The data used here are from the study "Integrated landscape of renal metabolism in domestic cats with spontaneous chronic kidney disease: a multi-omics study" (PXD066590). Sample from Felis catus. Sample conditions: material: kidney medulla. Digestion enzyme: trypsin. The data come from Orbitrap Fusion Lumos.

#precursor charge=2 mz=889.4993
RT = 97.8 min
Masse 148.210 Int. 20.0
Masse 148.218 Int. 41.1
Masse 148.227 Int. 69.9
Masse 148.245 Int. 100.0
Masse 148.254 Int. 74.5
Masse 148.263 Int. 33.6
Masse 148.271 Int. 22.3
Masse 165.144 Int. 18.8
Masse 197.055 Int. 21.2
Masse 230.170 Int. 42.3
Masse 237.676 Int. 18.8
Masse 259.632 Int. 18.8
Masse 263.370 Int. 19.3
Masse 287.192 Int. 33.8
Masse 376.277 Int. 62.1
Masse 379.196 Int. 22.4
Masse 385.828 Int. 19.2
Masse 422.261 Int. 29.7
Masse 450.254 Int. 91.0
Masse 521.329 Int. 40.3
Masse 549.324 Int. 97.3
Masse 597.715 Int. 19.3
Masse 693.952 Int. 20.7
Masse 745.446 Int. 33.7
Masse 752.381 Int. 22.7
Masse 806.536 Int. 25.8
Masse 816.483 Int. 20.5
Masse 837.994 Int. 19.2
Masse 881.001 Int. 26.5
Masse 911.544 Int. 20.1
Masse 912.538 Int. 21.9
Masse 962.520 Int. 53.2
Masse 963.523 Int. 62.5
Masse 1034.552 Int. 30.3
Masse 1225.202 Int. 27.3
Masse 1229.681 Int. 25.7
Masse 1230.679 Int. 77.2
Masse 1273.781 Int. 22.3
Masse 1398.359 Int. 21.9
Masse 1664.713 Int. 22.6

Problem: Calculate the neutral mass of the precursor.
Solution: The neutral mass is 1776.984 Da, from (m/z − 1.00728) × 2.

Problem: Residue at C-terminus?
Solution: K, lysine.

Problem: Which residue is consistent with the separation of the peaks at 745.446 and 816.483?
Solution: That is a gap of 71.037, so it matches alanine (A) (residue mass 71.037).

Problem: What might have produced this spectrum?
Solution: [+229.1629]-GYVPVAPIC[+57.0215]TDK[+229.1629]
Confidence: confident

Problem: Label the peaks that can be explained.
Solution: 230.170 (tag ion), 287.192 (b1), 376.277 (y1), 422.261 (a2), 450.254 (b2), 521.329 (a3), 549.324 (b3), 745.446 (b5), 752.381 (y4), 816.483 (b6), 962.520 (y6), 963.523 (y6 iso1), 1229.681 (y9)

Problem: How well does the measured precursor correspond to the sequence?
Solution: The m/z calculates to 889.4998, so the error is -0.5 ppm.

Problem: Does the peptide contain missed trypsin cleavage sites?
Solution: Zero missed sites.

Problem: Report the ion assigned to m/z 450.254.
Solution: Ion: b2. m/z: 450.254. Corresponds to the first 2 residues (GY), charge 1+.